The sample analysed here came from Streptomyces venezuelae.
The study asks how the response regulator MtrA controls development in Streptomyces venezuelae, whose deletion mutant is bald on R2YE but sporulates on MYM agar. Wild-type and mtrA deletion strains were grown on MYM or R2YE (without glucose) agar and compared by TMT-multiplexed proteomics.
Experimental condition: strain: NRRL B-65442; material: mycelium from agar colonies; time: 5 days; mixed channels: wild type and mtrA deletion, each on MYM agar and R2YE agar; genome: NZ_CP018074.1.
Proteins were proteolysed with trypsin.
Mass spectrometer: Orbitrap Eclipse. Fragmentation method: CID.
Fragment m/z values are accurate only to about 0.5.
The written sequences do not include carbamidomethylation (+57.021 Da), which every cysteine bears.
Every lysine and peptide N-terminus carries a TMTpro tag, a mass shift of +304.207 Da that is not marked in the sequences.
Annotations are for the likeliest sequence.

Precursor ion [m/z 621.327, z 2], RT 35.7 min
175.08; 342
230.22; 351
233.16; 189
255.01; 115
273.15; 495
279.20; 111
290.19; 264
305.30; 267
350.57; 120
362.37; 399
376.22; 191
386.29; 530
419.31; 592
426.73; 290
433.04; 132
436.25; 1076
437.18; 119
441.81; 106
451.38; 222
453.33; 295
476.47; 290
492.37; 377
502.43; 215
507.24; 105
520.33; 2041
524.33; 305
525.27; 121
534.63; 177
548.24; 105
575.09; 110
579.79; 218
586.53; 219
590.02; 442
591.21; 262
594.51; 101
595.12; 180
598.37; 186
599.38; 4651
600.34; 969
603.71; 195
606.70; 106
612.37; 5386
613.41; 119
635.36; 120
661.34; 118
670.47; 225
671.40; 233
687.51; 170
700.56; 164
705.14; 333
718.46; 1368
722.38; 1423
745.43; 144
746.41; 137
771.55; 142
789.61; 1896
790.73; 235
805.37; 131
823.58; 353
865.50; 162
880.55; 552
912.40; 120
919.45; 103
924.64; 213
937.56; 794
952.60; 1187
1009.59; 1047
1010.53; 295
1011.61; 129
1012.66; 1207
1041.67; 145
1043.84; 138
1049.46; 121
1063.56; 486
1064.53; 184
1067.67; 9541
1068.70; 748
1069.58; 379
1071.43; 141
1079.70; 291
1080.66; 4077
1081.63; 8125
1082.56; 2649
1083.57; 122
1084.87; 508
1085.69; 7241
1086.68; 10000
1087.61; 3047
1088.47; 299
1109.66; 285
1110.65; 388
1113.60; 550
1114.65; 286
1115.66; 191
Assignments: y1 = 175.08 | y2-NH3 = 273.15 | y2 = 290.19 | b1 = 362.37 | b2 = 419.31 | y3-NH3 = 436.25 | y3-NH3 isotope = 437.18 | y3 = 453.33 | a3 = 492.37 | b3-H2O = 502.43 | b3 = 520.33 | y4 = 524.33 | y4 isotope = 525.27 | b4-H2O = 599.38 | b4-H2O isotope = 600.34 | precursor-H2O 2+ = 612.37 | b5 = 718.46 | y6 = 722.38 | b6 = 789.61 | b6 isotope = 790.73 | y7 = 823.58 | y8 = 880.55 | a7 = 924.64 | b7 = 952.60 | b8 = 1067.67 | b8 isotope = 1068.70
Sequence: GGTPTAYDR (99%)
Modifications: only the fixed ones | Bonds covered: 7 of 8 | Protein match: ATP-dependent 6-phosphofructokinase (pfkA, A0A5P2AZ52) | Neutral mass: 1240.639 Da | Order not shown by the fragments: P4-T5